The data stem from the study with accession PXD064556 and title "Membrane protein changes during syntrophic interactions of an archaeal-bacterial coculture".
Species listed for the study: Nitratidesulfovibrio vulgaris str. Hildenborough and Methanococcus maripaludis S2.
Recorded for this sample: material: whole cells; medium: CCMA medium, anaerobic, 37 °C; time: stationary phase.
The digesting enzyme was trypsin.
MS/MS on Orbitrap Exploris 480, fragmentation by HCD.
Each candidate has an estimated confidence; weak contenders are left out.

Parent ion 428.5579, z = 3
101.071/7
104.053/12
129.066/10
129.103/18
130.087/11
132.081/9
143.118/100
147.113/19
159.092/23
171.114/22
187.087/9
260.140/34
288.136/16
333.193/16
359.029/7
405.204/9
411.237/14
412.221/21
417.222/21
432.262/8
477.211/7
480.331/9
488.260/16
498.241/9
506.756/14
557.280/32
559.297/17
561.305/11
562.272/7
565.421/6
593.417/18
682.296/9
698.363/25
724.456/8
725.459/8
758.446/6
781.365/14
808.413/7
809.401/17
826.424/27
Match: AVTWQHEVWK
Assignment confidence: almost certain
Next best: nothing close
Matched intensity: 65% | Cleavages seen: 8 of 9 | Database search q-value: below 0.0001 | From protein: PhoH-related protein (DVU_0442, Q72EX6) | Protein positions: 169-178 | Observed mass: 1282.652 Da | Residues the ladder does not order: A1-V2
Assignments: 101.071 [imm. Q]; 129.103 [y1-H2O]; 130.087 [y1-NH3]; 143.118 [a2]; 147.113 [y1]; 159.092 [imm. W]; 171.114 [b2]; 260.140 [TW-CO internal]; 288.136 [TW internal]; 333.193 [y2]; 405.204 [y6-NH3²⁺]; 432.262 [y3]; 498.241 [y7-NH3²⁺]; 506.756 [y7²⁺]; 557.280 [y8²⁺]; 561.305 [y4]; 698.363 [y5]; 808.413 [y6-H2O]; 809.401 [y6-NH3]; 826.424 [y6]
Probably mixed in: RPLLLMAAGANR/3 at m/z 428.25, with 417.222 [y4]; 480.331 [b4]; 488.260 [y5]; 559.297 [y6]; 593.417 [b5]; 724.456 [b6]